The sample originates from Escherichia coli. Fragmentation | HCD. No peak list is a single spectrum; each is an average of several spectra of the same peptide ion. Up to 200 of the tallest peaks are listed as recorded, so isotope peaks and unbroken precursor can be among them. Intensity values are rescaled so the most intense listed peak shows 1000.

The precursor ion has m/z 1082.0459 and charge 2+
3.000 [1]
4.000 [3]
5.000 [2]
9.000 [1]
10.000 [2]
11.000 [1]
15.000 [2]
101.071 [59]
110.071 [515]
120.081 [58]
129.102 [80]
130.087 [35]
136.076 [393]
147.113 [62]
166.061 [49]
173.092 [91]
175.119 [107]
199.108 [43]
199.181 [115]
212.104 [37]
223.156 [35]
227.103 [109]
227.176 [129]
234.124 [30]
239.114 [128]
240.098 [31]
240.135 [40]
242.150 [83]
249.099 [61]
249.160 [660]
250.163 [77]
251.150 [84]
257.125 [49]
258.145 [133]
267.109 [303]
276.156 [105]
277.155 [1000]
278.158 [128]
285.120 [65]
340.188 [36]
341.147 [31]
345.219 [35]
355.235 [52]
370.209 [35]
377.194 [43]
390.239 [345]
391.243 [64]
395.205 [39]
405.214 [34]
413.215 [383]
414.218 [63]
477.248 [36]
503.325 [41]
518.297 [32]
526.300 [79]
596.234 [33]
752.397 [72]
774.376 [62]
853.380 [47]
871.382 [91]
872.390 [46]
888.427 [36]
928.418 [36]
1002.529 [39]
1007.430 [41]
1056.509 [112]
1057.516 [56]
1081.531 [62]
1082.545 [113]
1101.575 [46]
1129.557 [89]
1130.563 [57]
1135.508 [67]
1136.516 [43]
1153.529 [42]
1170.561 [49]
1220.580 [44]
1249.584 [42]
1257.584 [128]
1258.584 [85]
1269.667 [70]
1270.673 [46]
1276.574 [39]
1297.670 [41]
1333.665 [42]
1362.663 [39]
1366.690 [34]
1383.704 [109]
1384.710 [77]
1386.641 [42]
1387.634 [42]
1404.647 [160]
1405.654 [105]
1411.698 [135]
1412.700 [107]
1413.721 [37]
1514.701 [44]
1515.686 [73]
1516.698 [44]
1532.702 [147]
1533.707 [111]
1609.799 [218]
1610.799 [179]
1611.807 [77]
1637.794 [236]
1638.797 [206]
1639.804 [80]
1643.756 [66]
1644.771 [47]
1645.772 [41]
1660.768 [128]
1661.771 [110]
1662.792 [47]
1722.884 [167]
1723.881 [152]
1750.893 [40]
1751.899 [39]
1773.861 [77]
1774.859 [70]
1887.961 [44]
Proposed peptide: YLLLQQFSNPANPEIHEK and a sodium ion in place of a proton (+21.982 Da), position not fixed by the fragments
ID confidence: 99%
Protein match: Cysteine synthase A (cysK, P0ABK5) | Taxon: Escherichia coli
What each peak is:
* 277.155 = b2
* 249.160 = a2
* 110.071 = H immonium
* 136.076 = Y immonium
* 413.215 = y3
* 390.239 = b3
* 267.109 = HE internal
* 1637.794 = b14
* 1609.799 = a14
* 1638.797 = b14 13C
* 1610.799 = a14 13C
* 1722.884 = a15
* 1404.647 = y12
* 1723.881 = a15 13C
* 1532.702 = y13
* 258.145 = y2-H2O
* 227.176 = LL internal
* 278.158 = b2 13C
* 1660.768 = y14
* 1257.584 = y11
* 239.114 = HE-CO internal
* 199.181 = LL-CO internal
* 1056.509 = y9
* 1533.707 = y13 13C
* 1661.771 = y14 13C
* 1405.654 = y12 13C
* 276.156 = y2
* 1258.584 = y11 13C
* 251.150 = IH internal
* 242.150 = LQ internal
* 1639.804 = b14 13C2
* 129.102 = y1-H2O
* 526.300 = y4
* 1773.861 = y15
* 1611.807 = a14 13C2
* 250.163 = a2 13C
* 1515.686 = y13-NH3
* 1774.859 = y15 13C
* 1643.756 = y14-NH3
* 391.243 = b3 13C
* 414.218 = y3 13C
* 147.113 = y1
* 774.376 = y6
* 249.099 = HE-H2O internal
* 101.071 = Q immonium
* 120.081 = F immonium
* 1057.516 = y9 13C
* 355.235 = LLQ internal
* 1170.561 = y10
* 257.125 = QQ internal
* 1662.792 = y14 13C2
* 1644.771 = y14-NH3 13C
* 1516.698 = y13-NH3 13C
* 1514.701 = y13-H2O
* 1386.641 = y12-H2O
* 1153.529 = y10-NH3
* 1387.634 = y12-H2O 13C
* 1645.772 = y14-NH3 13C2
* 503.325 = b4
* 1750.893 = b15
* 395.205 = y3-H2O
* 1751.899 = b15 13C
* 212.104 = NP internal
* 888.427 = y7
* 223.156 = IH-CO internal
* 130.087 = y1-NH3
* 370.209 = LQQ internal